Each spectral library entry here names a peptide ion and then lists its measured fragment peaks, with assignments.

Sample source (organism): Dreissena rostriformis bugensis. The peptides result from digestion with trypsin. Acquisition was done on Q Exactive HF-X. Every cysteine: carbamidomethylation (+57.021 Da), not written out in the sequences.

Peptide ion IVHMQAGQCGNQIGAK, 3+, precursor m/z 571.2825
1. 101.071;30 <immonium Q>
2. 102.055;18
3. 110.071;49 <immonium H>
4. 129.066;17
5. 129.102;78 <y1-H2O>
6. 130.086;17 <y1-NH3>
7. 133.043;27 <immonium C(cam)>
8. 136.076;29
9. 147.113;38 <y1>
10. 173.056;31
11. 173.128;9
12. 175.119;29
13. 186.087;13
14. 193.096;11
15. 200.140;10 <y2-H2O>
16. 201.123;10 <y2-NH3>
17. 212.103;9
18. 215.139;23
19. 217.137;16
20. 226.118;14
21. 228.134;10
22. 228.170;11
23. 231.062;13
24. 243.133;18
25. 244.166;23
26. 245.132;29
27. 272.124;11
28. 272.172;12
29. 275.171;44 <y3>
30. 341.218;100
31. 350.218;28 <b3>
32. 372.224;37
33. 388.254;17 <y4>
34. 397.165;10 <internal-HMQ>
35. 400.226;11
36. 401.218;12
37. 402.214;10
38. 459.268;13
39. 481.258;10 <b4>
40. 499.288;9 <y5-NH3>
41. 554.324;10
42. 562.785;13
43. 609.318;22 <b5>
44. 614.305;11
45. 615.310;25
46. 630.359;17 <y6>
47. 638.298;9
48. 671.347;67
49. 680.358;17 <b6>
50. 683.396;12
51. 687.379;49 <y7>
52. 726.335;10
53. 733.361;11
54. 737.373;21 <b7>
55. 743.362;9
56. 754.403;12
57. 794.424;11
58. 799.442;16
59. 847.405;40 <y8>
60. 865.430;10 <b8>
61. 872.410;13
62. 898.484;28
63. 899.453;10
64. 971.475;11
Posterior probability: 0.99

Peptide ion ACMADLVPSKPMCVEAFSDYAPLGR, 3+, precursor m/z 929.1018
1. 104.053;21 <immonium M>
2. 120.081;55 <immonium F>
3. 129.102;85
4. 136.076;39 <immonium Y>
5. 147.113;22
6. 169.134;31 <internal-VP-CO>
7. 175.120;24 <y1>
8. 185.092;20 <internal-PS>
9. 197.129;25 <internal-VP>
10. 201.123;20
11. 212.103;34
12. 216.135;36 <internal-SK>
13. 217.134;31
14. 232.075;91 <b2>
15. 242.115;22
16. 313.187;85 <internal-PSK>
17. 318.113;27 <internal-MAD>
18. 325.187;28
19. 357.159;25
20. 363.116;39 <b3>
21. 371.177;28
22. 397.206;25
23. 410.024;19
24. 442.278;68 <y4>
25. 478.142;28 <internal-CMAD>
26. 513.316;31 <y5>
27. 549.180;25 <b5>
28. 645.341;39
29. 646.326;21
30. 662.265;25 <b6>
31. 676.381;89 <y6>
32. 695.343;52
33. 725.348;23
34. 759.398;21
35. 791.402;27 <y7>
36. 800.376;27
37. 811.400;25
38. 817.397;35
39. 878.436;69 <y8>
40. 904.434;39
41. 920.942;25 <y16(2+)>
42. 963.483;28
43. 976.487;23
44. 1000.453;36
45. 1012.980;100 <y18(2+)>
46. 1025.504;48 <y9>
47. 1041.493;50
48. 1062.514;26 <y19(2+)>
49. 1089.512;31
50. 1096.537;58 <y10>
51. 1128.605;37
52. 1140.566;36
53. 1178.573;20
54. 1199.597;20
55. 1225.584;43 <y11>
56. 1229.599;23
57. 1236.578;31
58. 1269.594;24
59. 1324.659;19 <y12>
60. 1330.670;37
61. 1370.661;59
62. 1389.682;48
63. 1532.798;22
64. 1712.792;48 <y15>
Posterior probability: 0.99